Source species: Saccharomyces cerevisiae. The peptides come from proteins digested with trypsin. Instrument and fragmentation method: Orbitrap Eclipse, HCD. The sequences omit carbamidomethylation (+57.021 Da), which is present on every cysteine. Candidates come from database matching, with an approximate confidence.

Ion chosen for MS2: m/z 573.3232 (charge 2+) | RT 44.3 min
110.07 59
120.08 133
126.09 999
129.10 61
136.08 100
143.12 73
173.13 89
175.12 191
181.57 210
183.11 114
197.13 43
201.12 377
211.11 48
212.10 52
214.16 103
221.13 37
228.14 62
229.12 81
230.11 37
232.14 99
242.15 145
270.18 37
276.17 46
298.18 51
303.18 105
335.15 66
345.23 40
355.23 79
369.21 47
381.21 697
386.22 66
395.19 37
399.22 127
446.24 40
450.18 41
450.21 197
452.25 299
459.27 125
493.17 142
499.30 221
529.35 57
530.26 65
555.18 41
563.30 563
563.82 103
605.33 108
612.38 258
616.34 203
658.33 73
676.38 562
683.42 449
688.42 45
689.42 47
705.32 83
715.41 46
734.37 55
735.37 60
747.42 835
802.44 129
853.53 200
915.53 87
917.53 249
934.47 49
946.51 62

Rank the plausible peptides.
EVK[+42.0106]AILM[+15.9949]QR, near certain, 99%

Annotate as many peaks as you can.
126.09 is imm K(ac)-NH3; 143.12 is imm K(ac); 175.12 is y1; 201.12 is a2; 211.11 is b2-H2O; 214.16 is internal K[+42.0106]A-CO; 229.12 is b2; 242.15 is internal K[+42.0106]A; 270.18 is internal VK[+42.0106]; 303.18 is y2; 355.23 is internal K[+42.0106]AI; 381.21 is b3-H2O; 386.22 is y3-CH4SO; 399.22 is b3; 450.21 is y3; 452.25 is b4-H2O; 459.27 is y7^2+; 499.30 is y4-CH4SO; 563.30 is y4; 612.38 is y5-CH4SO; 676.38 is y5; 683.42 is y6-CH4SO; 747.42 is y6; 853.53 is y7-CH4SO; 917.53 is y7

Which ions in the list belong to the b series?
b2 and b3.

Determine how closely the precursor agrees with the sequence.
Calculation gives m/z 573.3210, hence an error of +3.9 ppm.